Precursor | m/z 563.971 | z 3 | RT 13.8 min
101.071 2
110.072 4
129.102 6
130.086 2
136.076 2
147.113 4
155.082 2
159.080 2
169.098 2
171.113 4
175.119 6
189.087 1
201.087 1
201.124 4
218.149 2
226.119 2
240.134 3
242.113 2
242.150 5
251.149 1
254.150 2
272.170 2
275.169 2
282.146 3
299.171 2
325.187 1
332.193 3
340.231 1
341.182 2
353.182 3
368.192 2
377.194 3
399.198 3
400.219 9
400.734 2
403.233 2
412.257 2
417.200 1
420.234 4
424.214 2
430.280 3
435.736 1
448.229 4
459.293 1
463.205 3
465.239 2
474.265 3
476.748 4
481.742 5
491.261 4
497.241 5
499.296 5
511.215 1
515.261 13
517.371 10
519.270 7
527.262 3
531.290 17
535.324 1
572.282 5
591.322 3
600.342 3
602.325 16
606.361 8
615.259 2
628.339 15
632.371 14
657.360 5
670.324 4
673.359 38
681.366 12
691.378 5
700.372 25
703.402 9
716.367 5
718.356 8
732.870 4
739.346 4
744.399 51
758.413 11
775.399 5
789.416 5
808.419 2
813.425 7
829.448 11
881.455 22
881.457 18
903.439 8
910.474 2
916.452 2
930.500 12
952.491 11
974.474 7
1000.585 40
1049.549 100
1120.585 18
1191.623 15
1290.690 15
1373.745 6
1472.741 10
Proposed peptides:
1) SLQAVAAPAHAAAGAAGGAK, very high, 99%
Formula: C72H120N24O23 | Calculated mass: 1688.8958 Da | Share of listed intensity explained: 51% | Peptide ends: one end was not made by the enzyme
Fragment ions: 147.113 = y(1) | 218.149 = y(2) | 275.169 = y(3) | 332.193 = y(4) | 403.233 = y(5) | 474.265 = y(6) | 531.290 = y(7) | 602.325 = y(8) | 673.359 = y(9) | 744.399 = y(10) | 881.457 = y(11) | 952.491 = y(12) | 476.748 = y(12)^2 | 1049.549 = y(13) | 1120.585 = y(14) | 1191.623 = y(15) | 1290.690 = y(16) | 681.366 = y(17)^2 | 201.124 = b(2) | 400.219 = b(4) | 129.102 = y(1)-H2O | 130.086 = y(1)-NH3 | 169.098 = internal AP | 171.113 = internal AV | 240.134 = internal AAP | 242.150 = internal LQ | 299.171 = internal QAV | 377.194 = internal APAH | 412.257 = internal LQAV | 448.229 = internal PAHAA | 519.270 = internal PAHAAA | 101.071 = Imm-Q | 110.072 = Imm-H

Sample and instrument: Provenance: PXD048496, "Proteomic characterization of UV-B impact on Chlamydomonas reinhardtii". Species sampled: Chlamydomonas reinhardtii. The sample: material: cells, membrane-enriched pellet; treatment: UV-B; time: 16 h; medium: High Salt Medium. Peptides were produced with trypsin as the protease. Which instrument? Q Exactive HF.